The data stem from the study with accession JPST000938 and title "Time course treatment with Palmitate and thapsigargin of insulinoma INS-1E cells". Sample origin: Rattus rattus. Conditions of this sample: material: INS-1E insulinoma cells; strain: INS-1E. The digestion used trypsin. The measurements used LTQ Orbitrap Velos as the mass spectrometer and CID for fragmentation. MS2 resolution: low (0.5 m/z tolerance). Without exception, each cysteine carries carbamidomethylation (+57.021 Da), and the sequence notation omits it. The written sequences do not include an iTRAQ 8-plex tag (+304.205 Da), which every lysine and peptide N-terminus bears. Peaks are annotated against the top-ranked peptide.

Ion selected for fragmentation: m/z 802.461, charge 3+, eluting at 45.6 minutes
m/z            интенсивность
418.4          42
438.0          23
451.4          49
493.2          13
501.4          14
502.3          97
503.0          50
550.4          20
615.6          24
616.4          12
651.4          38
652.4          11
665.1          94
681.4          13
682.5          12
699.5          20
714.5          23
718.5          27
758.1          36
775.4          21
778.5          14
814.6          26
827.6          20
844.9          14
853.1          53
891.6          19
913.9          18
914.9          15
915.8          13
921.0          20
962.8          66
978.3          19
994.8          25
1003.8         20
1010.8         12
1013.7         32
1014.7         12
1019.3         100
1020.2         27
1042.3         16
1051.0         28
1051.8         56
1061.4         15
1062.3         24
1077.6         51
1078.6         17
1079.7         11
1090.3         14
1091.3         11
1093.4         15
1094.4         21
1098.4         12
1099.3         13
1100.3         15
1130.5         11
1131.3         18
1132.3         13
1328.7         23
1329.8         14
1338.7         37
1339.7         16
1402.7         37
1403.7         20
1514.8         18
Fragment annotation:
- y1 +K, 451.4
- y4 +GPI, 718.5
- y6 +ER, 1003.8
- y6²⁺, 502.3
- y9 +PID, 1328.7
- y9²⁺, 665.1
- y11 +GE, 1514.8
- y11²⁺, 758.1
- y12²⁺ +I, 814.6
- y14²⁺ +NV, 921.0
- y15²⁺ +M[Oxidation], 994.8
- b1 +I, 418.4
- b4 +M[Oxidation]NV, 778.5
- b5 +I, 891.6
- b7 +GE, 1077.6
- b10 +PID, 1402.7
- b12²⁺ +ER, 844.9
- b15²⁺ +GPI, 978.3
- a3, 651.4
- b7 iso1, 1078.6
- y9 iso1, 1329.8
- b10 iso1, 1403.7
Assignment: IM[Oxidation]NVIGEPIDERGPIK
Confidence: confident, 99%
PTMs: oxidation on M2 | Formula: C92[13C]14H181N27[15N]2O31S | Bonds covered: 8 of 15 | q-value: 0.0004 | Observed mass: 2404.361 Da